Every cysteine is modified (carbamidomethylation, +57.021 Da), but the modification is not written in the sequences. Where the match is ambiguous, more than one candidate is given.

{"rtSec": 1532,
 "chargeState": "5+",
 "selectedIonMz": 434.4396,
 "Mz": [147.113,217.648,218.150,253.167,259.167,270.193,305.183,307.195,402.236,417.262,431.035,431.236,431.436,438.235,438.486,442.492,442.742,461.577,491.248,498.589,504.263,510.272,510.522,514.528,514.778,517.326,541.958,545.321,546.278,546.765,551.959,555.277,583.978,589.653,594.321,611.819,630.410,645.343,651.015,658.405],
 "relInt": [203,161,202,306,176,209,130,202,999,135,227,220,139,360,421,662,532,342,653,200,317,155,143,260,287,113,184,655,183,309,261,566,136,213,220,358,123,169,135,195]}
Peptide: IRFQLQHERLSRSDPSAK
ID confidence: near certain
Precursor mass error: +0.3 ppm
Bond coverage: 9 of 17
From protein: Mitochondrial thiamine pyrophosphate carrier (SLC25A19, Q9HC21)
Position in protein: 41-58
Ion assignments: [(147.113, "y1"), (218.150, "y2"), (253.167, "b2-NH3"), (270.193, "b2"), (305.183, "y3"), (402.236, "y4"), (417.262, "b3"), (431.035, "p-NH3^5"), (431.236, "p-NH3^5 13C"), (431.436, "p-NH3^5 13C2"), (461.577, "y12^3"), (504.263, "y13^3"), (517.326, "a4"), (541.958, "y14^3"), (545.321, "b4"), (589.653, "b14^3"), (630.410, "a5"), (651.015, "b16^3"), (658.405, "b5")]

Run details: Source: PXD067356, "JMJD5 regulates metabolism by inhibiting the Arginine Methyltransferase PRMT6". The study covers Homo sapiens and Mus musculus. Enzyme: trypsin. Instrument: Orbitrap Fusion Lumos (fragmentation by HCD).